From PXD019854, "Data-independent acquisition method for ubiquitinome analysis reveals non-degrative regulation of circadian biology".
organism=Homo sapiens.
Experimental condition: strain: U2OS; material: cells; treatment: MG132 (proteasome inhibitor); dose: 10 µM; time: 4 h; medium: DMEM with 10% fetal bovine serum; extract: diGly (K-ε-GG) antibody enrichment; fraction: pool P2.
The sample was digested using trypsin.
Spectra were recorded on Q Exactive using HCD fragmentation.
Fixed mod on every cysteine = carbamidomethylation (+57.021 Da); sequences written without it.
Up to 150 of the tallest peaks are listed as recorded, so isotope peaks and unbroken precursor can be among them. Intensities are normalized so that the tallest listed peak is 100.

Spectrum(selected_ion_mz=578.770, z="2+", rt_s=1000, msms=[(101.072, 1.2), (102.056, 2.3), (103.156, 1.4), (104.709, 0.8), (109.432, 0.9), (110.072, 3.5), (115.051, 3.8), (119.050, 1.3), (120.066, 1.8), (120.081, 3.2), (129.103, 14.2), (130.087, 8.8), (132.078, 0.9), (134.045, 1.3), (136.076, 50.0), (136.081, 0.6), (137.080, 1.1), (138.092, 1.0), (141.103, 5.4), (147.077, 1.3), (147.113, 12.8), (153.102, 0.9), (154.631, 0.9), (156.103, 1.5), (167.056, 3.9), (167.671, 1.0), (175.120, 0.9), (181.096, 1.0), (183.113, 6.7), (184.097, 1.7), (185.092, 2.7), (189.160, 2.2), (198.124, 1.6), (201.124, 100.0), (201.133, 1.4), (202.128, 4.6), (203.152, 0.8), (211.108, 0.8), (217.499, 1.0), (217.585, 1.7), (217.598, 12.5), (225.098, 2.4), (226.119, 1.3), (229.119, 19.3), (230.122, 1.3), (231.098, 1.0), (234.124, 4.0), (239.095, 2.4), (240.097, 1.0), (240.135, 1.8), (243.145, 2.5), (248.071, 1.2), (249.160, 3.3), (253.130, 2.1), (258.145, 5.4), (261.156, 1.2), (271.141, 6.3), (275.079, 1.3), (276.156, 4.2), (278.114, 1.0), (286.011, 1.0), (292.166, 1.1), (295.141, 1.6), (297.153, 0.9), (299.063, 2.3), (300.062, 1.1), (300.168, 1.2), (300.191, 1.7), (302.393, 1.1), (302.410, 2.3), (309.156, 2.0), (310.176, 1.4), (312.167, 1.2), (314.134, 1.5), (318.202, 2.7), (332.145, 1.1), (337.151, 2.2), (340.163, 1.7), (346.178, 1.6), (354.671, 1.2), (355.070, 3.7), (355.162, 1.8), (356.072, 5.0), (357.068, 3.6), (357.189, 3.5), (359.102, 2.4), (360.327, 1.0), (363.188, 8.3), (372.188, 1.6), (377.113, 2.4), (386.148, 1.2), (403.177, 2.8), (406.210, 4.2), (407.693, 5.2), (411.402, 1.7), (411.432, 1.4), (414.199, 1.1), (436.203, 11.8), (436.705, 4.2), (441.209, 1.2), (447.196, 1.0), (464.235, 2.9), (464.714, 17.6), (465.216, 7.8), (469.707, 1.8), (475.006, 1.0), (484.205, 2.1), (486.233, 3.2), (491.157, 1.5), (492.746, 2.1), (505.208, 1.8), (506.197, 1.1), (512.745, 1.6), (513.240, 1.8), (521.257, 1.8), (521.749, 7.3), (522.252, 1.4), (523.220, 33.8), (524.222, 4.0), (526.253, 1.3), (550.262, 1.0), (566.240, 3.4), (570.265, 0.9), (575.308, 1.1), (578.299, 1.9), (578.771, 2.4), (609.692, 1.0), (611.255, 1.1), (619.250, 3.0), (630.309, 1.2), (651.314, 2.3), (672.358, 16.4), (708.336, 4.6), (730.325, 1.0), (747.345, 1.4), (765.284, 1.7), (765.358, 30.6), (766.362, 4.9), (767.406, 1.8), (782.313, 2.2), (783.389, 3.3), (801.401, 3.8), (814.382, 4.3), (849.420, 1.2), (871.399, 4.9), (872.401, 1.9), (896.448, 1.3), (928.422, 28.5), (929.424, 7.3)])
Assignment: DLYK[GG]CSEK, probability 0.99
Chemical formula: C48H77N13O18S; Intensity explained: 60%; Cleavages seen: 7 of 7; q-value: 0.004; Protein: Protein unc-45 homolog A (UNC45A, Q9H3U1); Protein positions: 484-491; Taxon: Homo sapiens; Residues the ladder does not order: none
Peaks accounted for:
147.113 → y1
276.156 → y2
363.188 → y3
523.220 → y4
765.358 → y5
928.422 → y6
464.714 → y6²⁺
521.257 → y7²⁺
229.119 → b2
129.103 → y1-H2O
130.087 → y1-NH3
258.145 → y2-H2O
505.208 → y4-H2O
506.197 → y4-NH3
747.345 → y5-H2O
512.745 → y7-NH3²⁺
211.108 → b2-H2O
201.124 → a2
578.771 → precursor²⁺
248.071 → internal CS
359.102 → internal CSE-H2O
377.113 → internal CSE
403.177 → internal K[GG]C
406.210 → internal YK[GG]
566.240 → internal YK[GG]C
619.250 → internal K[GG]CSE
102.056 → imm. E
136.076 → imm. Y
137.080 → imm. Y+i
202.128 → a2+i
230.122 → b2+i
465.216 → y6²⁺+i
524.222 → y4+i
766.362 → y5+i
929.424 → y6+i